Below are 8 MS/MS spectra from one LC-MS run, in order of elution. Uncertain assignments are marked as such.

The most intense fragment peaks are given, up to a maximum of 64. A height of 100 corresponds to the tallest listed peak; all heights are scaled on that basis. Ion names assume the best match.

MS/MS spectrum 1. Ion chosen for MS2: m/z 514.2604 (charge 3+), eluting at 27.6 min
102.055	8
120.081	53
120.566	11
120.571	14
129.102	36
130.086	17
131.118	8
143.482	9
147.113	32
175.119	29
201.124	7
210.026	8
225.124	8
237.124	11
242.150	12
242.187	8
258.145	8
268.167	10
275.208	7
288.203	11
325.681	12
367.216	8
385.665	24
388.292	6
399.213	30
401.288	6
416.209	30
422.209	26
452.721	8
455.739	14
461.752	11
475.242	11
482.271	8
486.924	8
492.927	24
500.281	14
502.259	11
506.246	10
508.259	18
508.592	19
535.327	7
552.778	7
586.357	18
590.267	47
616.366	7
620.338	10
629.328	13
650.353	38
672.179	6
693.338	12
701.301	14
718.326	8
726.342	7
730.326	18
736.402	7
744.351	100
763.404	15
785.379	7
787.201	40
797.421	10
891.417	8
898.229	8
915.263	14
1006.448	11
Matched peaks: 147.113 y1 +K | 275.208 y2 +K | 388.292 y3 +L | 535.327 y4 +M[Oxidation] | 268.167 y4²⁺ | 650.353 y5 +N[Deamidated] | 325.681 y5²⁺ | 797.421 y6 +F | 399.213 y6²⁺ | 500.281 b4 | 629.328 b5 +E | 744.351 b6 +D | 891.417 b7 +F | 1006.448 b8 +N[Deamidated] | 129.102 y1-H2O | 130.086 y1-NH3 | 586.357 y5-CH4SO | 367.216 y6-CH4SO²⁺ | 482.271 b4-H2O | 726.342 b6-H2O | 102.055 a1 | 492.927 p-CH4SO³⁺ | 508.259 p-H2O³⁺ | 242.187 int. LK | 120.081 imm. F | 508.592 p-H2O³⁺+i
First choice: ERITEDFN[Deamidated]M[Oxidation]LKK
ID confidence: 0.99
PTMs: deamidation on N8 and oxidation on M9; Precursor error: -0.6 ppm

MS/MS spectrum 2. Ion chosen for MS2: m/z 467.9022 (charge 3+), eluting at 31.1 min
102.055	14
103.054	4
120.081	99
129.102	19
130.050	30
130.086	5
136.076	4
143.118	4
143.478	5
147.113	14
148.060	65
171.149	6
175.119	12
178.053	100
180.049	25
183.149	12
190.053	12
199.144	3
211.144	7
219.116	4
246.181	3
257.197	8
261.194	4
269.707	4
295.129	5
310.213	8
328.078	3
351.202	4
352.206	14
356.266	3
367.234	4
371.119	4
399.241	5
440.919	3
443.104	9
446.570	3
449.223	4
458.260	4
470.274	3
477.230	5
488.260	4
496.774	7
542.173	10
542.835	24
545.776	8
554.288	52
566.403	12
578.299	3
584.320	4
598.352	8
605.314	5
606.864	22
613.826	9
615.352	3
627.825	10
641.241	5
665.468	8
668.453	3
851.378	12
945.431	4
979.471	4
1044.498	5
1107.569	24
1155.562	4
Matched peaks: 148.060 y1 +E | 295.129 y2 +F | 257.197 b2 +KK | 129.102 b2²⁺ | 566.403 b5 +PIV | 665.468 b6 +V | 496.774 b9²⁺ +DD[Dehydrated]D | 1107.569 b10 +D | 554.288 b10²⁺ | 627.825 b11²⁺ +F | 130.050 y1-H2O | 488.260 b9-NH3²⁺ | 545.776 b10-NH3²⁺ | 171.149 int. VV-CO | 183.149 int. PI-CO | 199.144 int. VV | 211.144 int. PI | 310.213 int. PIV | 328.078 int. DD[Dehydrated]D | 443.104 int. DD[Dehydrated]DD | 102.055 imm. E | 120.081 imm. F
First choice: KKPIVVDD[Dehydrated]DDFE
ID confidence: 0.30
Alternative assignments: KKPIVVD[Dehydrated]DDDFE (confidence 0.30); KKPIVVDDD[Dehydrated]DFE (confidence 0.30); another sequence or form (confidence 0.10)
Positional isomers that this scan does not fully resolve.

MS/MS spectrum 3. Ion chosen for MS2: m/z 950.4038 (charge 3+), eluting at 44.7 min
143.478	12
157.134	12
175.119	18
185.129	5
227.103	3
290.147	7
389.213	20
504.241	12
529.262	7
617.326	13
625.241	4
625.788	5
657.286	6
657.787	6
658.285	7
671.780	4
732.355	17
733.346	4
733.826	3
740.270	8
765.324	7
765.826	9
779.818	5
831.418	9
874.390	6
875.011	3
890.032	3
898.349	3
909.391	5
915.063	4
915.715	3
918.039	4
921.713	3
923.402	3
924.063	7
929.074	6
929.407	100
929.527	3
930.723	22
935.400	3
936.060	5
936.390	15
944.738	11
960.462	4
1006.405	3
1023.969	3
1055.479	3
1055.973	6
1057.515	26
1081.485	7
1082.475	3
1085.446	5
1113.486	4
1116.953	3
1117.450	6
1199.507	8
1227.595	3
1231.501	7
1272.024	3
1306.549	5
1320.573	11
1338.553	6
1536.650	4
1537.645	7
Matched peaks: 175.119 y1 +R | 290.147 y2 +D | 389.213 y3 +V | 504.241 y4 +D | 617.326 y5 +L | 732.355 y6 +D | 831.418 y7 +V | 960.462 y8 +E | 1057.515 y9 +P | 529.262 y9²⁺ | 1055.479 y18²⁺ | 185.129 b2 +AL | 625.241 b6 | 740.270 b7 +D | 671.780 b12²⁺ | 779.818 b14²⁺ +TD | 1116.953 b20²⁺ | 1272.024 b23-NH3²⁺ | 157.134 a2 | 929.074 p-CH4SO³⁺ | 944.738 p-NH3³⁺ | 1055.973 y18²⁺+i | 1117.450 b20²⁺+i
First choice: ALTSDDDRPYADTDSM[Oxidation]PEVDLDVDR, carrying a sodium ion in place of a proton (+21.982 Da) at an undetermined site
ID confidence: 0.90

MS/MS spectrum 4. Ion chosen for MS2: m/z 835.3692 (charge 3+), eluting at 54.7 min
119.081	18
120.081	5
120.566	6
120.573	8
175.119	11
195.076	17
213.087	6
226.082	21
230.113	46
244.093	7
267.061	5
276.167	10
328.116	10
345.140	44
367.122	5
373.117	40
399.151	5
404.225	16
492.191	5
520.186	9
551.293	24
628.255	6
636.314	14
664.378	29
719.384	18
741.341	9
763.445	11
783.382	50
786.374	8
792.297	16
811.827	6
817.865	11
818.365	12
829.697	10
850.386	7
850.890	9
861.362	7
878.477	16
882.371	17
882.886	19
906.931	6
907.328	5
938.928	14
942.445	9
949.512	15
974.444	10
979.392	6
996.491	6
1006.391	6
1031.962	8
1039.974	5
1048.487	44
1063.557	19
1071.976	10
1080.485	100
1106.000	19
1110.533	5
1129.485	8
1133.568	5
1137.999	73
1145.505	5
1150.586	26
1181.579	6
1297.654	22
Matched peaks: 175.119 y1 +R | 636.314 y5 | 783.382 y6 +F | 996.491 y8 +NV | 1110.533 y9 +N | 1181.579 y10 +A | 817.865 y15²⁺ | 938.928 y17²⁺ +IE | 974.444 y18²⁺ +A | 1031.962 y19²⁺ +D | 1080.485 y20²⁺ +P | 1137.999 y21²⁺ +D | 230.113 b2 +TQ | 345.140 b3 +D | 628.255 b6 +PDA | 741.341 b7 +I | 719.384 y6-CH4SO | 906.931 y17-CH4SO²⁺ | 942.445 y18-CH4SO²⁺ | 1048.487 y20-CH4SO²⁺ | 1071.976 y20-NH3²⁺ | 1106.000 y21-CH4SO²⁺ | 1129.485 y21-NH3²⁺ | 213.087 b2-NH3 | 328.116 b3-NH3 | 829.697 p-NH3³⁺ | 244.093 int. QD | 367.122 int. ASD[Cation:Na]A | 399.151 int. DPDA | 120.081 imm. F | 818.365 y15²⁺+i
First choice: TQDPDAIEGTASDANNVFSNLM[Oxidation]R with a sodium ion in place of a proton (+21.982 Da); the site is not settled
ID confidence: 0.90

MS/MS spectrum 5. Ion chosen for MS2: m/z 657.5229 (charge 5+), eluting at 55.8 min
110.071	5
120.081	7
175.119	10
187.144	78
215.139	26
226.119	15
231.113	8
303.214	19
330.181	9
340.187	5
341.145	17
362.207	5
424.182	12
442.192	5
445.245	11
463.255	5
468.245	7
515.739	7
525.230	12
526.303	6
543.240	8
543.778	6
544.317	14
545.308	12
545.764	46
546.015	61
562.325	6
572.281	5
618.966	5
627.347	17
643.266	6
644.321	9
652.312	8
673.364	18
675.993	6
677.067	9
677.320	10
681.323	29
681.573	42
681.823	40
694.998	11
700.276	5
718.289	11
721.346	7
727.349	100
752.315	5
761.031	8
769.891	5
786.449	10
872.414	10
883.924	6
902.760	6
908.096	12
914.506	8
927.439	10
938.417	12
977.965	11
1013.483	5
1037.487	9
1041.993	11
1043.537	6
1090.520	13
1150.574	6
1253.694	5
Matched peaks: none made
First choice: none found

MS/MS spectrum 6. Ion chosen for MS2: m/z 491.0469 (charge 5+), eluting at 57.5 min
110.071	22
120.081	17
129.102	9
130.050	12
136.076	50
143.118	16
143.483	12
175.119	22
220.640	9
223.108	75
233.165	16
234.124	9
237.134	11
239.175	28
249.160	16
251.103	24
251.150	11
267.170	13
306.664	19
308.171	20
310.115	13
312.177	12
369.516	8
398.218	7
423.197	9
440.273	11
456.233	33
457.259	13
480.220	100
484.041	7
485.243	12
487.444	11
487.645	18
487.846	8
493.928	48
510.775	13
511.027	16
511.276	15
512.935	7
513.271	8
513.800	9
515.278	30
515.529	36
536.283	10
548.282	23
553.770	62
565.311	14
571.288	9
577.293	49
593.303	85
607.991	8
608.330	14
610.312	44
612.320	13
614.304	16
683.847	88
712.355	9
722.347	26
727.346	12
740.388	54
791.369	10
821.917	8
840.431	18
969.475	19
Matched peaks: 175.119 y1 +R | 312.177 y2 +H | 440.273 y3 +K | 220.640 y3²⁺ | 612.320 y5 +GD | 306.664 y5²⁺ | 727.346 y6 +D | 840.431 y7 +L | 969.475 y8 +E | 485.243 y8²⁺ | 553.770 y9²⁺ +H | 369.516 y9³⁺ | 610.312 y10²⁺ +L | 683.847 y11²⁺ +F | 456.233 y11³⁺ | 740.388 y12²⁺ +I | 493.928 y12³⁺ | 821.917 y13²⁺ +Y | 548.282 y13³⁺ | 577.293 y14³⁺ +S | 251.150 b2 +IH | 308.171 b3 +G | 480.220 b4 +D[Carbamidomethyl] | 593.303 b5 +L | 722.347 b6 +E | 791.369 b7-H2O | 565.311 a5 | 487.444 p-H2O⁵⁺ | 487.645 p-NH3⁵⁺ | 223.108 int. SY-CO | 251.103 int. SY | 398.218 int. FLH | 110.071 imm. H | 120.081 imm. F | 136.076 imm. Y | 487.846 p-NH3⁵⁺+i
First choice: IHGD[Carbamidomethyl]LESYIFLHELDGDKHR
ID confidence: 0.35
Alternative assignments: IH[Carbamidomethyl]GDLESYIFLHELDGDKHR (confidence 0.15); [Carbamidomethyl]-IHGDLESYIFLHELDGDKHR (confidence 0.10); IHGDLE[Carbamidomethyl]SYIFLHELDGDKHR (confidence 0.05); another sequence or form (confidence 0.35)
Positional isomers that this scan does not fully resolve.

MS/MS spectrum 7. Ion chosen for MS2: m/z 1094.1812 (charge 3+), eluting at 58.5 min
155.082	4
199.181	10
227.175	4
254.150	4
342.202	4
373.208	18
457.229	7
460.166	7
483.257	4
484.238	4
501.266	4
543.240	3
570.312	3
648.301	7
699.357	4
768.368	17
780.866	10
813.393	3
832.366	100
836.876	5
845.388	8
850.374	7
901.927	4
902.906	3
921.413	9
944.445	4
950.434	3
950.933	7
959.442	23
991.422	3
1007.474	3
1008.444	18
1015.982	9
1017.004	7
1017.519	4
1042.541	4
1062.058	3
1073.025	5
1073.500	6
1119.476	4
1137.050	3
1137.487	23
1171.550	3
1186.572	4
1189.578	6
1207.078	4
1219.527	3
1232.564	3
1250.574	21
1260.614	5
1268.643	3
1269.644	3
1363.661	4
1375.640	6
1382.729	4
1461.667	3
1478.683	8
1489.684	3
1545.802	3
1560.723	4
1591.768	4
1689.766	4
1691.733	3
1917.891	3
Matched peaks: 373.208 y3 +PEK | 501.266 y4 +Q | 850.374 y6 +W[Dioxidation]M | 921.413 y7 +A | 1008.444 y8 +S | 1137.487 y9 +E | 1250.574 y10 +I | 1363.661 y11 +I | 1478.683 y12 +D | 1591.768 y13 +L | 227.175 b2 +II | 342.202 b3 +D | 457.229 b4 +D | 570.312 b5 +L | 699.357 b6 +E | 813.393 b7 +N | 1042.541 b9 +KT | 1189.578 b10 +M[Oxidation] | 1260.614 b11 +A | 1375.640 b12 +D | 1489.684 b13 +N | 1560.723 b14 +A | 780.866 b14²⁺ | 1689.766 b15 +E | 845.388 b15²⁺ | 901.927 b16²⁺ +L | 1917.891 b17 +D | 959.442 b17²⁺ | 1015.982 b18²⁺ +I | 1137.050 b20²⁺ +IE | 483.257 y4-H2O | 484.238 y4-NH3 | 832.366 y6-H2O | 991.422 y8-NH3 | 1119.476 y9-H2O | 1232.564 y10-H2O | 1461.667 y12-NH3 | 944.445 y16-H2O²⁺ | 836.876 b15-NH3²⁺ | 950.434 b17-H2O²⁺ | 950.933 b17-NH3²⁺ | 1007.474 b18-NH3²⁺ | 1207.078 b22-H2O²⁺ | 199.181 a2
First choice: IIDDLENKTM[Oxidation]ADNAELDIIESAW[Dioxidation]MQPEK
ID confidence: 0.55
Alternative assignments: IIDDLENKTM[Oxidation]ADNAELDIIESAWM[Dioxidation]QPEK (confidence 0.35)
Positional isomers that this scan does not fully resolve.

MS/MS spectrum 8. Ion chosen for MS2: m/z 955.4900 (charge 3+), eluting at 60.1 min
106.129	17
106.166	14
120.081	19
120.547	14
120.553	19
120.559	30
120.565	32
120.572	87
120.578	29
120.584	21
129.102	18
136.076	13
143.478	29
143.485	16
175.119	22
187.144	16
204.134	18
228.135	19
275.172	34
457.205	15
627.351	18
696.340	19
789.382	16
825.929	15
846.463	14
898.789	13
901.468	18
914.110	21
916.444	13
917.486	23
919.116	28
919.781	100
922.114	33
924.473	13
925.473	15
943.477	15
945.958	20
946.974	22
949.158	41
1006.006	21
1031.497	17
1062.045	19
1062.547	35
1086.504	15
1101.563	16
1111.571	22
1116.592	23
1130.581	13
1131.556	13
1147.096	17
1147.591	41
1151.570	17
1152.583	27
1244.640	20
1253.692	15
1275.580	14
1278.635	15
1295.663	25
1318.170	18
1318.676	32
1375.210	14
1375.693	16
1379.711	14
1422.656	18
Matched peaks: 204.134 y2 +GK | 275.172 y3 +A | 846.463 y8 | 917.486 y9 +A | 1116.592 y11 +AQ | 1244.640 y12 +Q | 228.135 b2 +LN | 1295.663 b24²⁺ | 129.102 y1-H2O
First choice: LNGGDIAVLC[Carbamidomethyl]QDKVLQAQALELTDAGK with an aluminium ion in place of three protons (+23.958 Da) (unlocalised)
ID confidence: 0.40
Alternative assignments: another sequence or form (confidence 0.60)

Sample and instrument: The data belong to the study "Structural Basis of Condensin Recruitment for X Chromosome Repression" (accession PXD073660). In terms of species, the sample is from Caenorhabditis elegans. The sample: treatment: BS3 cross-linking; dose: 0.5 mM BS3; extract: in-gel trypsin digest of cross-linked bands. Peptides were generated by digestion with trypsin. The data come from Orbitrap Ascend.